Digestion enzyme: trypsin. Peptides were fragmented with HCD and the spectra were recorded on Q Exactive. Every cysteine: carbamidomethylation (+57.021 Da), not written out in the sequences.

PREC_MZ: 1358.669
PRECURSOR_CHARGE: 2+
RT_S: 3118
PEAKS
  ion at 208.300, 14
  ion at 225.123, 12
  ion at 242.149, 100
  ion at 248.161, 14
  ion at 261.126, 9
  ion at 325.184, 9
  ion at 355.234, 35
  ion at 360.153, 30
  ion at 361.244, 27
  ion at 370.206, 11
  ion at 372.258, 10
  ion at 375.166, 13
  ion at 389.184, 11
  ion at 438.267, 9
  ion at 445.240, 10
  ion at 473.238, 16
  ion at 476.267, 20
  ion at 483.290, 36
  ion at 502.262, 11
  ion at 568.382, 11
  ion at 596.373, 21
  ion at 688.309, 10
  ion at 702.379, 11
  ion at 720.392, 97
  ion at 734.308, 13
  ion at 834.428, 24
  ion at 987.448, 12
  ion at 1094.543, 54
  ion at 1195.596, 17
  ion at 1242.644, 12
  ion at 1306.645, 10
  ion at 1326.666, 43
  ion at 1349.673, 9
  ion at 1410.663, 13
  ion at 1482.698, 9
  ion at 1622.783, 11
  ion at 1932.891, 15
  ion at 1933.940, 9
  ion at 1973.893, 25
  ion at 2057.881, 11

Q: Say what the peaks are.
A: 242.149 is b2, 720.392 is y6, 1094.543 is y9, 1326.666 is p-CH4SO++, 483.290 is b4, 355.234 is b3, 360.153 is internal-PFD, 361.244 is y3, 1973.893 is y17, 834.428 is y7, 596.373 is b5, 476.267 is y4, 1195.596 is y10, 473.238 is internal-PFDL, 248.161 is y2, 1410.663 is y12, 375.166 is internal-PYN, 734.308 is internal-PYNPFD, 1242.644 is b11-CH4SO, 225.123 is b2-NH3, 987.448 is y17++, 702.379 is y6-H2O, 568.382 is a5, 370.206 is internal-QIQ, 389.184 is internal-QIM(+15.99), 1622.783 is b14, 1306.645 is b11, 261.126 is internal-IM(+15.99), 1349.673 is p-H2O++

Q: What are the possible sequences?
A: {"LQIQIM(+15.99)PEHEASQTPYNPFDLTK": 0.99}